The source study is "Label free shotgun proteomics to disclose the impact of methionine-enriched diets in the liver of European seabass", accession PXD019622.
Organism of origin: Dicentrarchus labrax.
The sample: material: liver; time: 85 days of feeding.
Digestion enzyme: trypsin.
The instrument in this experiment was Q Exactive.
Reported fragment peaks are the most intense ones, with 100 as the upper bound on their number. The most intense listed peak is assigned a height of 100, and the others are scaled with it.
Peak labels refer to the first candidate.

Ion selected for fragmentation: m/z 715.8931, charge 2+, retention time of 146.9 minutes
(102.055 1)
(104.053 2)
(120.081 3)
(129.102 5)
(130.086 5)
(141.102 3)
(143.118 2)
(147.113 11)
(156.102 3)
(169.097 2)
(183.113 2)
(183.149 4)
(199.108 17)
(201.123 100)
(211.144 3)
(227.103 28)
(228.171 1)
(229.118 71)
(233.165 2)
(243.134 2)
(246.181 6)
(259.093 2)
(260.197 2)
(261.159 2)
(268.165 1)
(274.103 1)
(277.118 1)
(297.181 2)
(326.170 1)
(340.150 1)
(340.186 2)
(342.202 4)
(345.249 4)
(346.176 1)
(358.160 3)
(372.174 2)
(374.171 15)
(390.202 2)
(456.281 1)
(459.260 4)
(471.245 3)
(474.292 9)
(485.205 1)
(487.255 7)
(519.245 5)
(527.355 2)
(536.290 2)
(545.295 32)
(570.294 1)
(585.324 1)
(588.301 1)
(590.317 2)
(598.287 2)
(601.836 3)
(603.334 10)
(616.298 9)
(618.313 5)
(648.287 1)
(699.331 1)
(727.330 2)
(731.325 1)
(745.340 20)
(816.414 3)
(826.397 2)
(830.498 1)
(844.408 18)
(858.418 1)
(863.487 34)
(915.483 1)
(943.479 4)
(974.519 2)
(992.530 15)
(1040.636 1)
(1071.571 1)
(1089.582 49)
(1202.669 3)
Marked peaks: 201.123 = a2, 229.118 = b2, 1089.582 = y9, 863.487 = y7, 545.295 = y9^2, 227.103 = internal-PE, 745.340 = internal-PEFLEE, 199.108 = internal-PE-CO, 992.530 = y8, 374.171 = internal-PEF, 147.113 = y1, 603.334 = y5, 616.298 = internal-PEFLE, 474.292 = y4, 487.255 = internal-LPEF, 246.181 = y2, 129.102 = y1-H2O, 130.086 = y1-NH3, 519.245 = internal-EFLE, 342.202 = b3, 345.249 = y3, 183.149 = internal-LP-CO, 1202.669 = y10, 211.144 = internal-LP, 358.160 = internal-EEV, 471.245 = internal-LEEV, 120.081 = Imm-F, 601.836 = y10^2, 974.519 = y8-H2O, 372.174 = internal-LEE, 243.134 = internal-LE, 390.202 = internal-EFL, 259.093 = internal-EE, 536.290 = y9-H2O^2, 261.159 = internal-FL, 340.186 = internal-LPE, 233.165 = internal-FL-CO, 277.118 = internal-EF, 102.055 = Imm-E, 456.281 = y4-H2O, 228.171 = y2-H2O, 1071.571 = y9-H2O, 585.324 = y5-H2O, 340.150 = internal-EEV-H2O
Peptide: DILPEFLEEVVK (confidence 0.99)
Calculated monoisotopic mass: 1429.7704 Da
Precursor mass error: +0.8 ppm
Measured neutral mass: 1429.772 Da
Order taken from the database: D1-I2, F6-L7